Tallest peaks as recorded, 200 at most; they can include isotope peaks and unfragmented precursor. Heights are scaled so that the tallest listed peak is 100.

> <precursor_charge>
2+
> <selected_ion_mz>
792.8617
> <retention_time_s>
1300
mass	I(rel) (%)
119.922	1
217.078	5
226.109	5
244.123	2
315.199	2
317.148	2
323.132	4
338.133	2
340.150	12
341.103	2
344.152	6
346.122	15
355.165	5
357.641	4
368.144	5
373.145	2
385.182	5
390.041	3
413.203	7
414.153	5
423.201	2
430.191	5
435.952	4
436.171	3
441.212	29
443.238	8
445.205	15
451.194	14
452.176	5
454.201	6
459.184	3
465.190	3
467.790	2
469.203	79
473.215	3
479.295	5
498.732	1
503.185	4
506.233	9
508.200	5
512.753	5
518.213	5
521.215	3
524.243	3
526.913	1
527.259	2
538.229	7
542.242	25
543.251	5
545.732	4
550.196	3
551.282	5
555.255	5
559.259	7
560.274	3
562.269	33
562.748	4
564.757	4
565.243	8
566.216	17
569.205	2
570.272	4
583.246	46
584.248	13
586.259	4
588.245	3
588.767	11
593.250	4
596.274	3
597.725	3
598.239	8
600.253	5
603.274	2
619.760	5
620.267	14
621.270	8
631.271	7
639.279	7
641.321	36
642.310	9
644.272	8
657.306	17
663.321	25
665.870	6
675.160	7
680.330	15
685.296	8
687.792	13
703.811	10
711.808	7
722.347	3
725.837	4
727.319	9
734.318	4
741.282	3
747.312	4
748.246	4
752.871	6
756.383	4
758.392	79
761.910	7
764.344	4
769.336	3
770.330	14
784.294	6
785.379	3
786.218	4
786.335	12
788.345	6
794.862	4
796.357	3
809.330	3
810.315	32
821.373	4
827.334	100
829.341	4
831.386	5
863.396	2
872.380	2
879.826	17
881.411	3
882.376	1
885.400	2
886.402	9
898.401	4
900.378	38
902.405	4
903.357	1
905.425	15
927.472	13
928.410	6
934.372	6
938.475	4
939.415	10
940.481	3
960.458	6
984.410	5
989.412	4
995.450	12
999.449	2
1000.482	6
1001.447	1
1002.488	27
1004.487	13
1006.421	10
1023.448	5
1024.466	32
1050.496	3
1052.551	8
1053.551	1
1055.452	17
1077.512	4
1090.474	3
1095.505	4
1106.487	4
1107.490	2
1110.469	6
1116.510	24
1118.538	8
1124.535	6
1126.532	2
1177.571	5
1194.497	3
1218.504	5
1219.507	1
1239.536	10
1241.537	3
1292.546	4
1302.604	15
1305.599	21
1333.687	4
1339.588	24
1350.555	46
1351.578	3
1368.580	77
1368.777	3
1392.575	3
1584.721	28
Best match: GGPQENPM(ox)PVTDEVV
Chance of being right: 0.98
Theoretical neutral mass: 1583.7137 Da
Intensity explained: 45%
Cleavages seen: 7 of 14
Protein's organism: Sus scrofa
Precursor neutral mass: 1583.709 Da
Residues whose order the peaks leave open: G1-E5, P9-V10, T11-D12
Assignments:
* 323.132 = b4-NH3
* 346.122 = internal-TDE
* 413.203 = internal-PVTD
* 441.212 = a5
* 451.194 = b5-H2O
* 452.176 = b5-NH3
* 469.203 = b5
* 542.242 = internal-PVTDE
* 555.255 = a6
* 562.269 = y5
* 565.243 = b6-H2O
* 566.216 = b6-NH3
* 583.246 = b6
* 584.248 = b6 M+1
* 758.392 = y7
* 809.330 = b8-H2O
* 810.315 = b8-NH3
* 827.334 = b8
* 905.425 = y8
* 938.475 = y9-CH4SO
* 1002.488 = y9
* 1006.421 = b10-NH3
* 1023.448 = b10
* 1106.487 = b11-H2O
* 1107.490 = b11-H2O M+1
* 1116.510 = y10
* 1239.536 = b12
* 1350.555 = b13-H2O
* 1368.580 = b13
* 1584.721 = prec

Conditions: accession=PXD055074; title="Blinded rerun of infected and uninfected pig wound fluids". Organism: Sus scrofa domesticus. Sample details: material: wound fluid from dressing; time: 24 hours post infection (day 1); extract: endogenous peptides (30 kDa filtrate). For digestion, trypsin was used. Instrument for these spectra: timsTOF HT.